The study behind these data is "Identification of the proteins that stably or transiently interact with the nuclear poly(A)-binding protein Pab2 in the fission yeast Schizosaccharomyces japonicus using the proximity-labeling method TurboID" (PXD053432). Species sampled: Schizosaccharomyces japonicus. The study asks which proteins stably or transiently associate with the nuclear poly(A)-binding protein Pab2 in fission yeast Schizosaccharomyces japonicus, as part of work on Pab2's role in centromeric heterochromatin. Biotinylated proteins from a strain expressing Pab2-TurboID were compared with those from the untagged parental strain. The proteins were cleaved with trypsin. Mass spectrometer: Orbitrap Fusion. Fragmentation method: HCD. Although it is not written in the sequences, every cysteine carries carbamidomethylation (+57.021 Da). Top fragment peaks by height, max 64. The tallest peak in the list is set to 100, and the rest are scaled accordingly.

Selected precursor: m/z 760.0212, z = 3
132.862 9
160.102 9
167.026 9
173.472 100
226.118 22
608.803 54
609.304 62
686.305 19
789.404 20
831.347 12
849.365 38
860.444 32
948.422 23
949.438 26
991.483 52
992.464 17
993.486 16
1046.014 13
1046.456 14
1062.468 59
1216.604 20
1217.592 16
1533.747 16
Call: HVCTTSYVNPQMAELEEAAK
Probability correct: 0.90
Explained intensity: 59% | Cleavages seen: 7 of 19 | Taxon: Schizosaccharomyces japonicus | Observed mass: 2277.042 Da | Order taken from the database: H1-S6, P10-Q11, E14-K20
Matched peaks: {"609.304": "y11²⁺+i", "1062.468": "b9", "608.803": "y11²⁺", "991.483": "y9", "849.365": "b7", "860.444": "y8", "948.422": "b8", "789.404": "y7", "1216.604": "y11", "686.305": "b6", "831.347": "b7-H2O"}